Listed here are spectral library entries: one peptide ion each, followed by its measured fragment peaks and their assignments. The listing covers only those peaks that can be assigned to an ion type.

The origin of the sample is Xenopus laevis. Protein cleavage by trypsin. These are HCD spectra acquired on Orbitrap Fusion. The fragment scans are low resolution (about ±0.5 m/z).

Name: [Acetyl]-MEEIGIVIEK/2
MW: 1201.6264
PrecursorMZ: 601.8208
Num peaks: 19
129.0 20 y_1-H2O
146.0 34 a_1
147.1 18 y_1
174.0 55 b_1
258.1 30 y_2-H2O
276.1 33 y_2
303.0 62 b_2
389.2 45 y_3
414.2 14 b_3-H2O
432.1 38 b_3
488.3 31 y_4
527.1 10 b_4-H2O
658.4 100 y_6
659.2 51 y_6 13C
771.4 47 y_7
772.3 26 y_7 13C
900.5 22 y_8
901.3 10 y_8 13C
1029.4 13 y_9
Reliability: high, 99%

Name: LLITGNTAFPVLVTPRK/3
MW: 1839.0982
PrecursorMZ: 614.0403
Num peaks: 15
129.1 41 y_1-H2O
147.1 19 y_1
199.1 68 a_2
227.2 48 b_2
357.1 37 y_6^2 or b_7^2
400.2 21 y_3
455.3 19 y_8^2
501.3 26 y_4
529.2 16 y_9^2
600.4 33 y_5
713.3 28 y_6 or b_7
909.5 100 y_8
910.6 55 y_8 13C
1011.7 6 b_10-NH3
1056.6 26 y_9
Reliability: high, 99%

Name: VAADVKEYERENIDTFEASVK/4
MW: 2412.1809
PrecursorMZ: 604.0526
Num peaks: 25
129.1 60 y_1-H2O
143.1 45 a_2
147.1 31 y_1
171.1 38 b_2
246.2 13 y_2
329.2 8 a_4
333.3 8 y_3
340.8 7 y_6^2
357.3 13 b_7^2 or b_4
404.2 20 y_4
533.3 22 y_5
653.4 16 y_16^3
680.4 21 y_6
686.5 29 y_17^3
748.4 38 y_19^3
772.4 100 y_20^3
781.4 19 y_7
817.1 15 b_14^2
851.0 28 y_14^2
896.4 10 y_8
906.6 18 y_15-H2O^2
915.7 48 y_15^2
979.6 36 y_16^2
1029.4 14 y_17^2
1123.4 5 y_10
Reliability: high, 99%

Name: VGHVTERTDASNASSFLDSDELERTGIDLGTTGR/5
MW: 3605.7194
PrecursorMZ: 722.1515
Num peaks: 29
120.1 18 imm. F
129.1 8 a_2
175.0 8 y_1
294.1 16 b_3
333.1 6 y_3
393.4 12 b_4
491.2 35 y_5
492.3 11 y_5 13C
533.8 12 b_10^2
574.0 18 y_11^2
577.3 13 b_11^2
604.4 28 y_6
634.4 30 b_12^2
638.3 17 y_12^2
669.9 49 b_13^2
695.0 31 y_13^2
759.4 20 y_14^2
817.0 24 y_15^2
830.5 15 b_16^2
860.6 39 y_16^2
909.0 25 y_17-H2O^2
918.1 100 y_17^2
974.6 33 y_18^2
1048.0 9 y_19^2
1066.4 5 b_10
1091.7 11 y_20^2
1110.1 7 b_21^2
1231.5 16 b_23^2
1267.6 5 b_12
Reliability: high, 99%